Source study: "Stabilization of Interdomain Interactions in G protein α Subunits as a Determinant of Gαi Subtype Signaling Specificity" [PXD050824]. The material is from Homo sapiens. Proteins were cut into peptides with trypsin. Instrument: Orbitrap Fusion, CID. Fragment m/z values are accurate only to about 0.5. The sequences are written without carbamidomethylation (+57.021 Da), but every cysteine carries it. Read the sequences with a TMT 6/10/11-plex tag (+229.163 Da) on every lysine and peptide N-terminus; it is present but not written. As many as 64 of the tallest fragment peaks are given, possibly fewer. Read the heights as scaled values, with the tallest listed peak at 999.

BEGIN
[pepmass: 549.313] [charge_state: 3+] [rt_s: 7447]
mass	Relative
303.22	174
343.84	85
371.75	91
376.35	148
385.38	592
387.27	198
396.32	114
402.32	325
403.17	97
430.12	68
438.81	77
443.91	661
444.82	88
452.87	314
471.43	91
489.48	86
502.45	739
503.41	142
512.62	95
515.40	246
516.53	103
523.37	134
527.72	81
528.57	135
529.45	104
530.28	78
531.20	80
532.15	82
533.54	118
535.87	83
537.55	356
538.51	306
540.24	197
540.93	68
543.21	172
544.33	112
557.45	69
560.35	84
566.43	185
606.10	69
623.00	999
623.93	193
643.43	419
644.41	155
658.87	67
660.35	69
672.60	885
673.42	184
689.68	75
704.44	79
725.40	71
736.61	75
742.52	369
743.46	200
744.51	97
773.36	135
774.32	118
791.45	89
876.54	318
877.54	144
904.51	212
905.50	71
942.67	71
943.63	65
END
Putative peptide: MNTQSIVQLVQR - 0.99
Elemental formula: C67[13C]4H125N20[15N]O21S
Matched intensity: 55%
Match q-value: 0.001
Protein: Acetyl-CoA carboxylase 1 (ACACA, Q13085)
Position in protein: 963-974
Observed mass: 1644.917 Da
Peptide ends: one end was not made by the enzyme
Residues whose order the peaks leave open: M1-T3
Fragment assignments:
303.22	y2
371.75	y6^2
402.32	y3
403.17	y3 M+1
443.91	b6-H2O^2
452.87	b6^2
502.45	b7^2
515.40	y4
516.53	y4 M+1
535.87	y9^2
557.45	b8-H2O^2
566.43	b8^2
623.00	b9^2
643.43	y5
644.41	y5 M+1
672.60	b10^2
704.44	b4
736.61	b11^2
742.52	y6
743.46	y6 M+1
791.45	b5
904.51	b6
905.50	b6 M+1
942.67	y8